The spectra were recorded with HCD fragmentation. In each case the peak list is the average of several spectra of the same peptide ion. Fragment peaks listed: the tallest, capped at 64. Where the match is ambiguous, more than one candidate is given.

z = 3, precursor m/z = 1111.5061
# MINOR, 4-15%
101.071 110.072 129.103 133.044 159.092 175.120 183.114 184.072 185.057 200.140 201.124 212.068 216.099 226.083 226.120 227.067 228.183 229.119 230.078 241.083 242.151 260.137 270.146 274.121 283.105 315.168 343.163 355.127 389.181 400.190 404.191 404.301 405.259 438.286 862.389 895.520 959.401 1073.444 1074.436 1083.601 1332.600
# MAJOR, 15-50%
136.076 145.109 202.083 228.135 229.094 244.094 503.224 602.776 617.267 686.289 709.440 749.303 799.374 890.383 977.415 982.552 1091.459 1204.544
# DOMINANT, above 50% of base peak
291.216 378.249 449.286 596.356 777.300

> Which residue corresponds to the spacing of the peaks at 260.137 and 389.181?
Gap 129.044: glutamate (E), residue mass 129.043.

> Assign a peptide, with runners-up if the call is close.
[iTRAQ4plex]-DENNC[Carbamidomethyl]ISNLQVEDQGNC[Carbamidomethyl]DTSWIFASK[iTRAQ4plex], 99%

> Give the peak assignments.
- 101.07: imm(Q)
- 133.04: imm(C(cam))
- 145.11: tag ion
- 159.09: imm(W)
- 183.11: internal IS-H2O
- 184.07: internal SN-H2O
- 200.14: internal NL-CO
- 201.12: internal IS
- 202.08: internal SN
- 216.10: internal EN-CO
- 226.08: internal EN-H2O
- 228.14: internal NL
- 229.09: internal NN
- 229.12: internal VE
- 242.15: internal LQ
- 244.09: internal EN
- 260.14: b1
- 274.12: internal C[Carbamidomethyl]I
- 291.22: y1
- 315.17: internal ISN
- 378.25: y2
- 389.18: b2
- 449.29: y3
- 503.22: b3
- 596.36: y4
- 617.27: b4
- 709.44: y5
- 749.30: a5
- 777.30: b5
- 862.39: a6
- 890.38: b6
- 895.52: y6
- 959.40: b7-H2O
- 977.42: b7
- 982.55: y7
- 1073.44: b8-H2O
- 1074.44: b8-NH3
- 1083.60: y8
- 1091.46: b8
- 1204.54: b9
- 1332.60: b10

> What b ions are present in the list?
b1, b2, b3, b4, b5, b6, b7, b8, b9 and b10.